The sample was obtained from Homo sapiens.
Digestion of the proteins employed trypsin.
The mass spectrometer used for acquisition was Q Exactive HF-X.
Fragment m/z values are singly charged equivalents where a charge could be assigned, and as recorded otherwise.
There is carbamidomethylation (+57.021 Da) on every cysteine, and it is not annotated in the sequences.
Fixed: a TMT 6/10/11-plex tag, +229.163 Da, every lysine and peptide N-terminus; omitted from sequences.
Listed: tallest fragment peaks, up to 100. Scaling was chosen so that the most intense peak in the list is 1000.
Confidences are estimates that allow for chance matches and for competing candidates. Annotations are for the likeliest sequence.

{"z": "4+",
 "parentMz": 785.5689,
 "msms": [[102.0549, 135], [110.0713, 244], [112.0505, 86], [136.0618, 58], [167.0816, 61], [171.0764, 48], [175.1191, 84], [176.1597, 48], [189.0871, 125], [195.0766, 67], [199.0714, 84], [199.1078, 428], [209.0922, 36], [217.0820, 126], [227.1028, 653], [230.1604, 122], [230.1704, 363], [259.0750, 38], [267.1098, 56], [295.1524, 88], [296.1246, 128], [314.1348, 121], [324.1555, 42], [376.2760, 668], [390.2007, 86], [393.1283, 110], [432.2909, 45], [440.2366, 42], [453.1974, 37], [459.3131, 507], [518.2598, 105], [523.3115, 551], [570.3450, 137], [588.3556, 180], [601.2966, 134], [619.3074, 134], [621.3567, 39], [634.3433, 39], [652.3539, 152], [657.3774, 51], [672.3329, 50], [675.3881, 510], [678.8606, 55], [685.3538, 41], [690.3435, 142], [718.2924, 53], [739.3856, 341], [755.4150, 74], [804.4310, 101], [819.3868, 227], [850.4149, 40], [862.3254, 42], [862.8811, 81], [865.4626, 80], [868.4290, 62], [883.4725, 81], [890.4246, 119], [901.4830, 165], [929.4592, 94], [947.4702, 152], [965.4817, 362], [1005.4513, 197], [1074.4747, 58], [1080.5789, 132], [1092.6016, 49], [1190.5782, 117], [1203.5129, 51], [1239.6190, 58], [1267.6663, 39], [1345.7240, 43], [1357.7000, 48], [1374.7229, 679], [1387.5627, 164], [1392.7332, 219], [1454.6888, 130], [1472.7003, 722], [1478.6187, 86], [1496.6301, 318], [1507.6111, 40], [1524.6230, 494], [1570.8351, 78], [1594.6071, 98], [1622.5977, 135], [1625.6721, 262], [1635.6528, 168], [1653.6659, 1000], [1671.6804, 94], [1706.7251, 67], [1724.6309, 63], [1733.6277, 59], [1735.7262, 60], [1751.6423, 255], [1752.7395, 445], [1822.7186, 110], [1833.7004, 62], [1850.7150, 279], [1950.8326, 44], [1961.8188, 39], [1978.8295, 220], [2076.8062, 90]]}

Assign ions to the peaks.
102.0549 is imm(E); 110.0713 is imm(H); 230.1704 is intact tag; 296.1246 is internal PES-H2O; 314.1348 is internal PES; 324.1555 is internal PEP; 376.2760 is y1+; 390.2007 is b1+; 453.1974 is internal PEPE; 459.3131 is y2-CH4SO+; 518.2598 is b2+; 523.3115 is y2+; 588.3556 is y3-CH4SO+; 601.2966 is b3-H2O+; 619.3074 is b3+; 634.3433 is y3-H2O+; 652.3539 is y3+; 672.3329 is b4-H2O+; 675.3881 is y4-CH4SO+; 690.3435 is b4+; 739.3856 is y4+; 804.4310 is y5-CH4SO+; 819.3868 is b5+; 850.4149 is y5-H2O+; 868.4290 is y5+; 890.4246 is b6+; 901.4830 is y6-CH4SO+; 947.4702 is y6-H2O+; 965.4817 is y6+; 1005.4513 is b7+; 1074.4747 is b8-H3PO4+; 1203.5129 is b9-H3PO4+; 1622.5977 is b12-H3PO4+; 1751.6423 is b13-H3PO4+; 1850.7150 is b14-H3PO4+; 2076.8062 is b16-H3PO4+

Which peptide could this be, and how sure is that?
CQTAEADS(ph)ES(ph)DHEVPEPESEM(ox)K (confidence 0.99)

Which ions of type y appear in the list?
y1, y2, y3, y4, y5 and y6.